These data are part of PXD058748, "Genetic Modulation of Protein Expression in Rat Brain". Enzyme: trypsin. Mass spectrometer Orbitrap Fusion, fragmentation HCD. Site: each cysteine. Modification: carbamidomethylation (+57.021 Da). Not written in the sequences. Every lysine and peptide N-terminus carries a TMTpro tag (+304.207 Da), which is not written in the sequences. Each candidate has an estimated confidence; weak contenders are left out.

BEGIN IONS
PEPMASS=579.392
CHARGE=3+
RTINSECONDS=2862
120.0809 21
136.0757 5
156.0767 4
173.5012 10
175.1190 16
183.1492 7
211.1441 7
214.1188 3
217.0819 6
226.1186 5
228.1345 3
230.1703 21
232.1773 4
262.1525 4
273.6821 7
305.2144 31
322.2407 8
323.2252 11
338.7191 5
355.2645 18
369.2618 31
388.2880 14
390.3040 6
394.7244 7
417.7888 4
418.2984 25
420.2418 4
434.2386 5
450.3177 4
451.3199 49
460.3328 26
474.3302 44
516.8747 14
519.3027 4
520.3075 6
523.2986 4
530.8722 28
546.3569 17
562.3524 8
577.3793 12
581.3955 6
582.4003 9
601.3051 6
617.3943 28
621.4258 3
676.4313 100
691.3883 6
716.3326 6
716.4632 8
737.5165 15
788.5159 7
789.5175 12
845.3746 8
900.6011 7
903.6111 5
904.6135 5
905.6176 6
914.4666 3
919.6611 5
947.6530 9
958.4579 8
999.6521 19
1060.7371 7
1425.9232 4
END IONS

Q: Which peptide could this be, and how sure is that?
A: KPIIPQK - 98%

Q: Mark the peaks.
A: y1 451.3199 | y3 676.4313 | y3²⁺ 338.7191 | y4 789.5175 | y6 999.6521 | b1 737.5165 | b1²⁺ 369.2618 | b2²⁺ 417.7888 | b3 947.6530 | b3²⁺ 474.3302 | b4 1060.7371 | b4²⁺ 530.8722 | y2-NH3 562.3524 | a3 919.6611 | internal PI-CO 183.1492 | internal PI 211.1441 | internal PQ 226.1186 | whole tag 305.2144

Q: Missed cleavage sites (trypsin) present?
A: No missed cleavages.

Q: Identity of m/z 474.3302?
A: m/z 474.3302: b3²⁺, the first 3 residues (KPI), charge 2+.

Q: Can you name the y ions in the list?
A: y1, y3, y4 and y6.

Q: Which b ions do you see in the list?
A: b1, b2, b3 and b4.